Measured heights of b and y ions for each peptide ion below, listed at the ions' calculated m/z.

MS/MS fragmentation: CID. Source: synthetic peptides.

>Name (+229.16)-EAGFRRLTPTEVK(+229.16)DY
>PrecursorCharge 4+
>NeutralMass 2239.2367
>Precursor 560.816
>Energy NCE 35
M/Z,INTENSITY [%],assignment
316.186,5.88,b6^3+
359.213,23.54,b1
387.563,5.88,b8^3+
453.596,5.88,b10^3+
473.775,11.77,b6^2+
487.271,47.07,b3
496.610,58.84,b11^3+
529.633,17.65,b12^3+
628.018,100.00,y14^3+
634.340,17.65,b4
648.719,23.54,b13^3+
654.366,29.42,y3
687.062,11.77,b14^3+
753.434,17.65,y4
$$$$

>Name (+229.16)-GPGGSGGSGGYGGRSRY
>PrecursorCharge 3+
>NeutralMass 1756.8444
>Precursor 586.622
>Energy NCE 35
M/Z,INTENSITY [%],assignment
287.192,28.57,b1
384.244,14.29,b2
425.214,14.29,y3
441.266,28.57,b3
498.287,28.57,b4
642.341,14.29,b6
667.326,28.57,b14^2+
699.362,28.57,b7
710.842,14.29,b15^2+
736.337,100.00,y16^2+
786.394,28.57,b8
843.416,14.29,b9
900.437,42.85,b10
$$$$

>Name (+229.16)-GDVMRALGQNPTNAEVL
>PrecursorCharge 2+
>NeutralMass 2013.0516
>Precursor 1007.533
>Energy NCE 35
M/Z,INTENSITY [%],assignment
402.219,7.00,b2
501.287,2.00,b3
632.328,2.00,b4
636.340,6.00,b10^2+
646.341,1.00,y6
684.866,3.00,b11^2+
691.873,1.00,y13^2+
735.390,4.00,b12^2+
743.393,5.00,y7
757.393,1.00,y14^2+
788.429,4.00,b5
792.412,29.00,b13^2+
806.927,2.00,y15^2+
827.930,22.00,b14^2+
857.436,4.00,y8
859.466,6.00,b6
864.441,3.00,y16^2+
892.452,100.00,b15^2+
941.986,48.00,b16^2+
972.550,8.00,b7
985.495,11.00,y9
1029.571,3.00,b8
1155.600,1.00,y11
1157.630,7.00,b9
1271.673,14.00,b10
1368.726,1.00,b11
1382.739,3.00,y13
1513.779,1.00,y14
1583.816,1.00,b13
1612.848,5.00,y15
1783.896,1.00,b15
$$$$

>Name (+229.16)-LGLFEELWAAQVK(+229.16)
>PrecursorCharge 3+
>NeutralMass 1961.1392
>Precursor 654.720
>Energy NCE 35
M/Z,INTENSITY [%],assignment
302.205,3.00,y3^2+
337.724,2.00,y4^2+
343.254,2.00,b1
373.242,2.00,y5^2+
376.276,100.00,y1
466.282,4.00,y6^2+
475.344,33.01,y2
513.360,2.00,b3
587.345,2.00,y8^2+
603.403,21.00,y3
674.440,14.00,y4
745.477,10.00,y5
918.513,4.00,b6
931.556,1.00,y6
1031.597,13.00,b7
1217.677,4.00,b8
1288.714,2.00,b9
1359.751,2.00,b10
$$$$

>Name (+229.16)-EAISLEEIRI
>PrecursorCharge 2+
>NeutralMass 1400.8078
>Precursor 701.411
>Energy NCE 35
M/Z,INTENSITY [%],assignment
288.203,28.00,y2
330.190,2.00,y5^2+
359.213,20.00,b1
386.732,2.00,y6^2+
401.287,66.02,y3
430.250,23.00,b2
486.790,2.00,y8^2+
522.308,6.00,y9^2+
530.330,24.00,y4
543.334,30.00,b3
630.366,18.01,b4
635.864,42.99,b9^2+
659.372,18.01,y5
743.450,17.00,b5
772.456,7.00,y6
859.488,25.00,y7
872.493,47.00,b6
972.572,16.00,y8
1001.535,100.00,b7
1043.609,26.00,y9
1114.619,14.00,b8
$$$$